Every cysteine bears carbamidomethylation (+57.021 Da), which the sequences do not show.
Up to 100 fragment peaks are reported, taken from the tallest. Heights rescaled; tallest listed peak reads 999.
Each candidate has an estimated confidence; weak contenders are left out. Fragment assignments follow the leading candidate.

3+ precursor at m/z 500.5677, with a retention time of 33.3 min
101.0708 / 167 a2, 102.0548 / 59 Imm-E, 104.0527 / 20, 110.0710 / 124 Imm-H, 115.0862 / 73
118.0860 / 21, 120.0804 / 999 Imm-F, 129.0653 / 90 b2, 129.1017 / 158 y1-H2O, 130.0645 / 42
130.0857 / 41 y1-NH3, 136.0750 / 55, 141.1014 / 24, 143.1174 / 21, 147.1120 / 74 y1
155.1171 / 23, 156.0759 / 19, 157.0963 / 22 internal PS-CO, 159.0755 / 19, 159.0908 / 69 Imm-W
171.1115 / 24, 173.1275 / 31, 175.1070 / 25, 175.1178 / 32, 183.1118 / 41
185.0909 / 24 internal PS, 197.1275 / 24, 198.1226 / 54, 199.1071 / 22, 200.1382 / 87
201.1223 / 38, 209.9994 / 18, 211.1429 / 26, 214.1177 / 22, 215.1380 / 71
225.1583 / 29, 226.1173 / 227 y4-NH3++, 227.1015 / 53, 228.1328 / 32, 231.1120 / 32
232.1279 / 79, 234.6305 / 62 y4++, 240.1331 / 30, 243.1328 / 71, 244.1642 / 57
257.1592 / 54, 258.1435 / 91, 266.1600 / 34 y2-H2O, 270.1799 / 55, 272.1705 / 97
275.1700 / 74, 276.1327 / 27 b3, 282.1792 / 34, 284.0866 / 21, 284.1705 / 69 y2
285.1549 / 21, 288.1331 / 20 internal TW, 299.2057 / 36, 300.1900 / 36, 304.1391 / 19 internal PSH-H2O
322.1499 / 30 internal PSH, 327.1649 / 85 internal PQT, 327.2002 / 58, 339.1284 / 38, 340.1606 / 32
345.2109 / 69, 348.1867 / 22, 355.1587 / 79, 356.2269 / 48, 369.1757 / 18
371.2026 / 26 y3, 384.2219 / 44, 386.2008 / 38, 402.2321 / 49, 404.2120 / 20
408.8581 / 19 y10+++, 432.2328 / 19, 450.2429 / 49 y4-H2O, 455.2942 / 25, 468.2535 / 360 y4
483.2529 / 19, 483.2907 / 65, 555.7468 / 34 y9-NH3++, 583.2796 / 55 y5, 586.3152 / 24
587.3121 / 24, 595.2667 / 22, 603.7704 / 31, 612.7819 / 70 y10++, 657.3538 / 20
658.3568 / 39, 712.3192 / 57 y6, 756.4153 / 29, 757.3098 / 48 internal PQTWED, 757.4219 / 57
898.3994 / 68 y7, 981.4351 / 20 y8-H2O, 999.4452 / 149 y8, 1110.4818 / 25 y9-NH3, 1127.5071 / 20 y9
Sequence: GAFPQTWEDPSHK
Reliability: confident, 99%
Modifications: none
Theoretical neutral mass: 1498.6841 Da
Intensity explained: 56%
Cleavages seen: 11 of 12
Observed mass: 1498.681 Da
Residues whose order the peaks leave open: G1-A2

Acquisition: The sample was obtained from Actinia fragacea. Proteome survey of the sea anemone Actinia fragacea, comparing the venomous nematocyst extract with four tissues (acrorhagi, tentacles, mesenteric filaments, column) and mucus secretion. Nematocysts were isolated from pooled tentacles of specimen batches, and tissues and mucus were dissected from three specimens, to catalogue toxins, antimicrobial peptides and other bioactive proteins. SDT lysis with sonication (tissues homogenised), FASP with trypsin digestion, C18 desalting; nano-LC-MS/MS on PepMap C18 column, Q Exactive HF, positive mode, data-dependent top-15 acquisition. Sample conditions: extract: SDT buffer protein extract, trypsin digest. Digestion of the proteins employed trypsin. The instrument was Q Exactive HF, and the fragmentation method was HCD.